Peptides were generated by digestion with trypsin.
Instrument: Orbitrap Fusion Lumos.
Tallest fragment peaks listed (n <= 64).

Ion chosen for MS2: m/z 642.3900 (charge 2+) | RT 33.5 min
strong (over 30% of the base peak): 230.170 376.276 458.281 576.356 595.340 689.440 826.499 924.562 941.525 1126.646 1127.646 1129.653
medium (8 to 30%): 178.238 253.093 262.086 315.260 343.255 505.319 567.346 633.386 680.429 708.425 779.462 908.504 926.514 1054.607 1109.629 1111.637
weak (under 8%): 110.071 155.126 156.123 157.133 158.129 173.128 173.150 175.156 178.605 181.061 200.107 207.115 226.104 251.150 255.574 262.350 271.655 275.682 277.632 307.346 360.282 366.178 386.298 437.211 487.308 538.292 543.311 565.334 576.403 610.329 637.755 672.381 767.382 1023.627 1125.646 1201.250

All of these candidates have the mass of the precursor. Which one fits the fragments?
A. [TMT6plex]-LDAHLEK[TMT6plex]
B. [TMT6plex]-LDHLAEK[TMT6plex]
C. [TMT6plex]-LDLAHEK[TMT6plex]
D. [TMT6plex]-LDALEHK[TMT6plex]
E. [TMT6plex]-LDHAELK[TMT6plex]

B, i.e. [TMT6plex]-LDHLAEK[TMT6plex]. The b and y ion matches total 8 for A, 12 for B, 8 for C, 6 for D and 8 for E.

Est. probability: 99%
What each peak is:
110.071,imm H
230.170,whole tag
251.150,internal HL
253.093,internal DH
315.260,a1
343.255,b1
366.178,internal DHL
376.276,y1
437.211,internal DHLA
458.281,b2
487.308,y2-H2O
505.319,y2
567.346,a3
576.356,y3
595.340,b3
633.386,precursor-H2O 2+
680.429,a4
689.440,y4
708.425,b4
779.462,b5
826.499,y5
908.504,b6
941.525,y6